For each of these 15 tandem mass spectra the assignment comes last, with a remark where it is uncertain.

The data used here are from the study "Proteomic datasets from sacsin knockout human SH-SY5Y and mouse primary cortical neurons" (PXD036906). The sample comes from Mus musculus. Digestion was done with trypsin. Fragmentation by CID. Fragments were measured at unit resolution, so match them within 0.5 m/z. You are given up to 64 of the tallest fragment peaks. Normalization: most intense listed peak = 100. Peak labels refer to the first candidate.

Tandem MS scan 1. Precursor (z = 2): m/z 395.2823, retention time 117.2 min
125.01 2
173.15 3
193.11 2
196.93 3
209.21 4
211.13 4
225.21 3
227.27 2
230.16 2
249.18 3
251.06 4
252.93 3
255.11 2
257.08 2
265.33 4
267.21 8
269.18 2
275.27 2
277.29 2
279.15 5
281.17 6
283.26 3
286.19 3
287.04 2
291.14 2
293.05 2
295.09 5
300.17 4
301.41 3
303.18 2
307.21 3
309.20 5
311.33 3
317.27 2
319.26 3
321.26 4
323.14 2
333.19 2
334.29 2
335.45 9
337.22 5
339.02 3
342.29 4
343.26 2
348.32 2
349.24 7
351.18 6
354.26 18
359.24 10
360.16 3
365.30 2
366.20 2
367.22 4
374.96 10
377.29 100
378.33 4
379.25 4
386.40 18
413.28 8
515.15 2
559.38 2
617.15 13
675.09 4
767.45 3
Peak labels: none made
Sequence: unidentified

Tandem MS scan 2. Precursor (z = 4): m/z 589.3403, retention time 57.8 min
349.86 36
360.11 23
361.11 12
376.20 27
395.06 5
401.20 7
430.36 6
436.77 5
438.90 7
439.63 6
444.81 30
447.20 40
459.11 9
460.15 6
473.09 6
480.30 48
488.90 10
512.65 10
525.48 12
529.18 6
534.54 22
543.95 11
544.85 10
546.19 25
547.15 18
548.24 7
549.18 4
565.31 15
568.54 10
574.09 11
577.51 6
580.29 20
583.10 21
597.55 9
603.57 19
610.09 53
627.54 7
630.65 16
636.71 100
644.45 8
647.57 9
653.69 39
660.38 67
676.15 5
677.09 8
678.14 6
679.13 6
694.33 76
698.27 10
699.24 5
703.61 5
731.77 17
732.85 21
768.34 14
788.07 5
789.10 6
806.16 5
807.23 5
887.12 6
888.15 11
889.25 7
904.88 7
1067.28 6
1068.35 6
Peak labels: none made
Sequence: no confident match

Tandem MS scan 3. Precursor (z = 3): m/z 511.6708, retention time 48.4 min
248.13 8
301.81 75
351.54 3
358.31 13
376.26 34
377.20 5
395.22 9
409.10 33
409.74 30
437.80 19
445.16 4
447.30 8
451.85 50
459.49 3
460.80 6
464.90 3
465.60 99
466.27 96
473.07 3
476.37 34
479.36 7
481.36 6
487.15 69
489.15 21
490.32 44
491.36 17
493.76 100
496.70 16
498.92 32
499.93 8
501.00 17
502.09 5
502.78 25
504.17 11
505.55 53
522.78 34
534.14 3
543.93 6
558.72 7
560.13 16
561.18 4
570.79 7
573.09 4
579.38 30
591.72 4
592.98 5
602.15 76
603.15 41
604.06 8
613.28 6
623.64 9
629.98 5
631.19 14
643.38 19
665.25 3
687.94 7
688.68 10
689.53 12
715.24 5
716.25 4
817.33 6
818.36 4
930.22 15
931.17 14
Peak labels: none made
Sequence: not identified

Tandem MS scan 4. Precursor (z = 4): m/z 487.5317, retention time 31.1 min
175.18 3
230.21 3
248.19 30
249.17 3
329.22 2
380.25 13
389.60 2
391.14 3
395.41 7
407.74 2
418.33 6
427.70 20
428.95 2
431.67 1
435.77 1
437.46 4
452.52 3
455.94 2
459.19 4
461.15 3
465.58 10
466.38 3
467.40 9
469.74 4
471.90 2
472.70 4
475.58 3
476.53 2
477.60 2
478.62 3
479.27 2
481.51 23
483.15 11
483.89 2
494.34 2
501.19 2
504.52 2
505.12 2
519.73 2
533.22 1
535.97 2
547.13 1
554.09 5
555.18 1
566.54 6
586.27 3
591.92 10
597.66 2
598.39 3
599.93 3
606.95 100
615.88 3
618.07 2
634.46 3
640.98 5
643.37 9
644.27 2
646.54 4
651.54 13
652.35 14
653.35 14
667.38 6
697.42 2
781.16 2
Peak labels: none made
Sequence: no peptide assigned

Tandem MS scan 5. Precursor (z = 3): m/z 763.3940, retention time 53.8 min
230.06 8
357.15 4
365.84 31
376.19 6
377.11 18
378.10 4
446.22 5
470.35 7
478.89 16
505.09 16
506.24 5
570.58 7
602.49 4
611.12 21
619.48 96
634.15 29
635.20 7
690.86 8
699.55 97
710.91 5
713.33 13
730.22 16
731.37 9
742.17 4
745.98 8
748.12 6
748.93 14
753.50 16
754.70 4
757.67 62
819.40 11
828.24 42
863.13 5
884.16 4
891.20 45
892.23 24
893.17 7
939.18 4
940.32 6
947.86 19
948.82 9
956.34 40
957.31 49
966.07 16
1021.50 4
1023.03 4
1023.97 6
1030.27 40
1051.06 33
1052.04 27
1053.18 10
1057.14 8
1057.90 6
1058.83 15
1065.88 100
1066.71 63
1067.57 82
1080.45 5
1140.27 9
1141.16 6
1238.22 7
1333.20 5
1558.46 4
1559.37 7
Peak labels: y1 +K[TMT6plex] at 376.19, y4 +PTR at 730.22, y4^2 at 365.84, y6 +PE at 956.34, y6^2 at 478.89, y8^2 +PS at 570.58, y9^2 +P at 619.48, y10^2 +C[Carbamidomethyl] at 699.55, b1 +[TMT6plex]-F at 377.11, b2 +Q at 505.09, b3 +E at 634.15, b5 +QE at 891.20, b11 at 1558.46, b14^2 +PTR at 957.31, y4-NH3 at 713.33, y10-NH3^2 or y10-H2O^2 at 690.86, b12-H2O^2 or y12-NH3^2 at 819.40, b12^2 or y12^2 at 828.24, b14-H2O^2 or y14-NH3^2 at 947.86, b1+i at 378.10, b2+i at 506.24, b3+i at 635.20, y4+i at 731.37
Sequence: [TMT6plex]-FQEQEC[Carbamidomethyl]PPSPEPTRK[TMT6plex] [0.85] / none of these [0.15]
Calculated mass: 2287.1673 Da
Mass error: -3.1 ppm
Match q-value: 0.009
Taxon: Mus musculus

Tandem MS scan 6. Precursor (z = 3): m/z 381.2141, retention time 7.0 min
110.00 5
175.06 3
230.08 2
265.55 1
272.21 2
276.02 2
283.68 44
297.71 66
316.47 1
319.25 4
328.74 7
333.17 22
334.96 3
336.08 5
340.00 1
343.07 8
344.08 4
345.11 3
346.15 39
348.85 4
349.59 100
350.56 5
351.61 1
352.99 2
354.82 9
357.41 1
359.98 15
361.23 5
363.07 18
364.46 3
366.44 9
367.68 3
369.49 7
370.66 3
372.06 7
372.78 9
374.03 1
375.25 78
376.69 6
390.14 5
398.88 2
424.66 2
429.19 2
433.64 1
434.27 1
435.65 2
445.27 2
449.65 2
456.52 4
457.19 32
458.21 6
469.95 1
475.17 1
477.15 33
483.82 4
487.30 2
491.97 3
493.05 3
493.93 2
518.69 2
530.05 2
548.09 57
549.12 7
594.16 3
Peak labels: y1 +R at 175.06, y3 +NT at 390.14, y4 +S at 477.15, y5 +A at 548.09, y6^2 +H at 343.07, b2 +[TMT6plex]-NL at 457.19, b3 +H at 594.16, b3^2 at 297.71, b4^2 +A at 333.17, b5^2 +S at 376.69, p-H2O^3 at 375.25, immonium H at 110.00, b2+i at 458.21, y5+i at 549.12
Sequence: [TMT6plex]-NLHASNTR [0.95]
Calculated mass: 1140.6203 Da
Mass error: +0.2 ppm
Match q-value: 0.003
Taxon: Mus musculus

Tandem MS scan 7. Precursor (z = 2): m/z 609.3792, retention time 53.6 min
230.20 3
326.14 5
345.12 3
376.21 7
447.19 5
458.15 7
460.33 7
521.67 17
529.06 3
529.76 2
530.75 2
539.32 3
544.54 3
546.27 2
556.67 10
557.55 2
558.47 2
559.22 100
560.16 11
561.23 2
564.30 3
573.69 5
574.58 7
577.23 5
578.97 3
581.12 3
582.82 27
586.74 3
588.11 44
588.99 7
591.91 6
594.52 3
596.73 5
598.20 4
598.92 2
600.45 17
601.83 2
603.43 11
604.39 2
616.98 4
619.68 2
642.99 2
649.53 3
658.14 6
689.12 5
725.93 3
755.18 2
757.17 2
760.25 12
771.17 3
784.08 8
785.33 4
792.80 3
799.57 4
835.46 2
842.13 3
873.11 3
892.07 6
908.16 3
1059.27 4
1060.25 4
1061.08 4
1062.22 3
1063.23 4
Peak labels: y1 +K[TMT6plex] at 376.21, b1 +[TMT6plex]-D at 345.12, b3 +VD at 559.22, b4 +V at 658.14, p-H2O^2 at 600.45
Sequence: [TMT6plex]-DVDVALK[TMT6plex] [0.15] / [TMT6plex]-DLEALAK[TMT6plex] [0.15] / none of these [0.70]

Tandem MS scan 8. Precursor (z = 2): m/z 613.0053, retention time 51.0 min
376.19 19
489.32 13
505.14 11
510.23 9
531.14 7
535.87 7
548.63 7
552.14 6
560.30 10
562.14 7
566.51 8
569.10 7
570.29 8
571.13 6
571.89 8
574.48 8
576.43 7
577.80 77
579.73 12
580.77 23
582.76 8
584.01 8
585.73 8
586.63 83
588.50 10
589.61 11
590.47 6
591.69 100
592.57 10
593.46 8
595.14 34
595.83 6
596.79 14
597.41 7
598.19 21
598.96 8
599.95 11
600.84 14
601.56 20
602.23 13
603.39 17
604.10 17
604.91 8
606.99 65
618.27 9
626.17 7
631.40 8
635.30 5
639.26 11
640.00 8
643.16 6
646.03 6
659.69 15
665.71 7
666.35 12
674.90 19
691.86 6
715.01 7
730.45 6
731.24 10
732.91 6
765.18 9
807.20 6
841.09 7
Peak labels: none made
Sequence: unidentified

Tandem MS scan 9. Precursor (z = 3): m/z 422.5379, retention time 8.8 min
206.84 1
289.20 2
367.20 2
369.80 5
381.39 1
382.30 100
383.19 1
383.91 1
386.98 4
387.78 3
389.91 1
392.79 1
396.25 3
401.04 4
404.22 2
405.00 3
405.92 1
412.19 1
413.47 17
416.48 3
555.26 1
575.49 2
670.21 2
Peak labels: none made
Sequence: no confident match

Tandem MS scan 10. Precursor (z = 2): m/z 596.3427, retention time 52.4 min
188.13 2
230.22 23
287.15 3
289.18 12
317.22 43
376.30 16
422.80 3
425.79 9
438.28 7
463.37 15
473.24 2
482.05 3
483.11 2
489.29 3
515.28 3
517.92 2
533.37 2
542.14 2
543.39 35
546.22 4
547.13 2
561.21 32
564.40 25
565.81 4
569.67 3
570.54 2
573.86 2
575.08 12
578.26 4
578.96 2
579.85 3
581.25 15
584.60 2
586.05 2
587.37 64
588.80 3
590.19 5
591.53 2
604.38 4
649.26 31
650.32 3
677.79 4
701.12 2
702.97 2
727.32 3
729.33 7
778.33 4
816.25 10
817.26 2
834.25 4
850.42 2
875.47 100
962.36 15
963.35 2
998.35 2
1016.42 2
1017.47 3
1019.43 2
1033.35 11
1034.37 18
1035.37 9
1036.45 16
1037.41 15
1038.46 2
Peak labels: none made
Sequence: unassigned

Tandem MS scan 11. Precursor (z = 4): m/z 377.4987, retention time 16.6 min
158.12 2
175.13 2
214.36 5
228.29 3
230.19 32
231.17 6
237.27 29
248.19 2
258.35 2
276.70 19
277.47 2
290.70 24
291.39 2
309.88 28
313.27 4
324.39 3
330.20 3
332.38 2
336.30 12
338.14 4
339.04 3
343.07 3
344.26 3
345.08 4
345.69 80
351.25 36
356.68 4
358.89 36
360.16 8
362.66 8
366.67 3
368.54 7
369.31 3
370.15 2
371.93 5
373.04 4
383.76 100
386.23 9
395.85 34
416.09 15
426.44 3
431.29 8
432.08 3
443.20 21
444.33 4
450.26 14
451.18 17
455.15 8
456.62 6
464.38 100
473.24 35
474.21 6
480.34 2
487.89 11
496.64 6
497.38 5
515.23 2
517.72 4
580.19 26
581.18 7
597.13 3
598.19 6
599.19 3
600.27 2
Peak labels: y2 +PK[TMT6plex] at 473.24, y2^2 at 237.27, y4^2 +PK[TMT6plex] at 464.38, y4^3 at 309.88, b1 +[TMT6plex]-N at 344.26, b2 +V at 443.20, b3 +H at 580.19, b3^2 at 290.70, b5^3 +PK[TMT6plex] at 345.69, b2+i at 444.33, y2+i at 474.21, b3+i at 581.18
Sequence: [TMT6plex]-NVHPK[TMT6plex]PK[TMT6plex] [0.75] / none of these [0.25]

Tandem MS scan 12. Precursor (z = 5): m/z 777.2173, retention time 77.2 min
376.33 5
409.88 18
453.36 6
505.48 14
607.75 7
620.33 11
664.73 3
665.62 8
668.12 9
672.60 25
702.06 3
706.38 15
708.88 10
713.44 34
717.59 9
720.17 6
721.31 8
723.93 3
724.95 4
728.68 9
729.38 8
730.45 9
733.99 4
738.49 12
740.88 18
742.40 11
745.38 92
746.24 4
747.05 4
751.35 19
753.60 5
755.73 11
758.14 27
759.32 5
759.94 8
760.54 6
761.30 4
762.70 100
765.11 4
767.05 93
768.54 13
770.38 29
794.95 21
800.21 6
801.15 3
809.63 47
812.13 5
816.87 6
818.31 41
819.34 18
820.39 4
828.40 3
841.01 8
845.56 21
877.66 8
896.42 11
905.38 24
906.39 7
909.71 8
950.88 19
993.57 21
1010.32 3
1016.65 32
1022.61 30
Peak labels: none made
Sequence: no confident match

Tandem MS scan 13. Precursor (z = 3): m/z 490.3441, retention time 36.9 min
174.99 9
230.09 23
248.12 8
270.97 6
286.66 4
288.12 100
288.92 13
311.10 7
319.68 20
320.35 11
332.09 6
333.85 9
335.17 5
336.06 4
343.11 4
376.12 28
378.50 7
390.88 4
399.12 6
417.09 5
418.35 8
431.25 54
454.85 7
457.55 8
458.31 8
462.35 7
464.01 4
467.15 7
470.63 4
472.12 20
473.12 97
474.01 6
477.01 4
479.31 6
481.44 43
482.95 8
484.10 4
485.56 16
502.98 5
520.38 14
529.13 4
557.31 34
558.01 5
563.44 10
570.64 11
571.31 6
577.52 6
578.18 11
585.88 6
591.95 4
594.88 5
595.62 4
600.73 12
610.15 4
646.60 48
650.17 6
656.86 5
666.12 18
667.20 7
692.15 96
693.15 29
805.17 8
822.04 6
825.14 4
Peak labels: none made
Sequence: no reliable match

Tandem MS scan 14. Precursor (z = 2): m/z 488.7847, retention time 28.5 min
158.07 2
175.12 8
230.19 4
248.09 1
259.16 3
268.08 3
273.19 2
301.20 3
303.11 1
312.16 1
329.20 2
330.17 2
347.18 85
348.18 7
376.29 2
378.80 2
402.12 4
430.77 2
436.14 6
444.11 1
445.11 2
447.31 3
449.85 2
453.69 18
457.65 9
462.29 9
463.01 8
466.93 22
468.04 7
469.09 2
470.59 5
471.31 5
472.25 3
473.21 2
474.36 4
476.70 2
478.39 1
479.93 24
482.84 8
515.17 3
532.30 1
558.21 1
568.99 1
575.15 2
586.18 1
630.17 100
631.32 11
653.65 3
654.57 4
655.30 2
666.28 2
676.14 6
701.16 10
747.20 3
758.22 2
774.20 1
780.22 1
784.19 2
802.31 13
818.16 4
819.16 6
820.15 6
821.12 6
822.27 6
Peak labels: y1 +R at 175.12, y3 +AT at 347.18, y4 +D at 462.29, y6 +TI at 676.14, b1 +[TMT6plex]-A at 301.20, b2 +T at 402.12, b3 +I at 515.17, b4 +D at 630.17, b5 +A at 701.16, b6 +T at 802.31, b6-H2O at 784.19, p-H2O^2 at 479.93, b4+i at 631.32
Sequence: [TMT6plex]-ATIDATR [0.95]
Calculated mass: 975.5552 Da
Mass error: -0.4 ppm
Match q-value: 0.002
Taxon: Mus musculus

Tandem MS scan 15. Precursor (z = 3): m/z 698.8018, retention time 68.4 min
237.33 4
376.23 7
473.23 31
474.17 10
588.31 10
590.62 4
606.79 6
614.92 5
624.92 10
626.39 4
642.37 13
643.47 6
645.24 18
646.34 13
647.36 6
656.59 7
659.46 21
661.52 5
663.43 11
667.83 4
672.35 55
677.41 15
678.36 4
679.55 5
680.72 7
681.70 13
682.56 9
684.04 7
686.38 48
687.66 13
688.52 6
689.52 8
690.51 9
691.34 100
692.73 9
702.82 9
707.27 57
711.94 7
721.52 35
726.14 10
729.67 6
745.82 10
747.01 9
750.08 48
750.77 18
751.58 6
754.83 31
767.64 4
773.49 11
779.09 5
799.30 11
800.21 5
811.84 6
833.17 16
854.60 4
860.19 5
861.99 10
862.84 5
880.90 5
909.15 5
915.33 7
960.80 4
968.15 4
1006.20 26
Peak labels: none made
Sequence: unassigned